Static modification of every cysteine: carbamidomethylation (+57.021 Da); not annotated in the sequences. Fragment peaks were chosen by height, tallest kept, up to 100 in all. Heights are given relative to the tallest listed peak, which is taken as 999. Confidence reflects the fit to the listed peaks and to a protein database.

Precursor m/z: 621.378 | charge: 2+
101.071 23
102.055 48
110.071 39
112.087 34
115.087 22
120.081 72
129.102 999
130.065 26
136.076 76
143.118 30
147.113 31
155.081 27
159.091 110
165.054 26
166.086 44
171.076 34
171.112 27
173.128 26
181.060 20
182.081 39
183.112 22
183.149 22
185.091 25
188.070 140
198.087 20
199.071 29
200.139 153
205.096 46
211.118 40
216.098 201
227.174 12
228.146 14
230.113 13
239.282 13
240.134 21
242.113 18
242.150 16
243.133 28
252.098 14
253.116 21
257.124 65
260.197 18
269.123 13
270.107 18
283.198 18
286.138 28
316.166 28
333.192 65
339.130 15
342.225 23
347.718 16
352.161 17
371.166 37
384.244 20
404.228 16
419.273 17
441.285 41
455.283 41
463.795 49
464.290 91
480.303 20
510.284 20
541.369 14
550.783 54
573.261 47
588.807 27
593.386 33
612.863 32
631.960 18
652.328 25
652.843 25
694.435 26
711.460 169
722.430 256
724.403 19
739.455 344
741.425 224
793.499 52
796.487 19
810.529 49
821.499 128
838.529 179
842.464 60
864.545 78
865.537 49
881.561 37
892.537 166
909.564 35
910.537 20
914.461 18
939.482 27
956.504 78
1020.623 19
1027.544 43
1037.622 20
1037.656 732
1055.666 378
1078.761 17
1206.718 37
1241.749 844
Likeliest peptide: ARRLIEVAKW [almost certain]
Elemental formula: C57H96N18O13; Calculated mass: 1240.7404 Da; Matched intensity: 46%; Bonds covered: 6 of 9; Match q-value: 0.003; Protein match: Putative 2C-like protein phosphatase (PA4673.14, C6JW52); Species: Pseudomonas aeruginosa; Cleavage: one end was not made by the enzyme; Stretches of unproven order: A1-R2, L4-E6
Fragment matches: 102.055 is immonium E, 112.087 is immonium R-NH3, 159.091 is immonium W, 205.096 is y1, 211.118 is b2-NH3, 228.146 is b2, 316.166 is y2-NH3, 333.192 is y2, 384.244 is b3, 404.228 is y3, 455.283 is b8++, 480.303 is b4-NH3, 593.386 is b5-NH3, 612.863 is precursor-NH3++, 711.460 is a6, 722.430 is b6-NH3, 739.455 is b6, 810.529 is a7, 821.499 is b7-NH3, 838.529 is b7, 881.561 is a8, 892.537 is b8-NH3, 909.564 is b8, 1020.623 is b9-NH3, 1037.656 is b9, 1241.749 is precursor

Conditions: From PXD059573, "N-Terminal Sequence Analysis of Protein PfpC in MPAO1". Material from Pseudomonas aeruginosa PAO1 was analysed. Sample conditions: strain: MPAO1; extract: in-gel protease digest. Protease used: chymotrypsin. Acquisition was done on Q Exactive HF.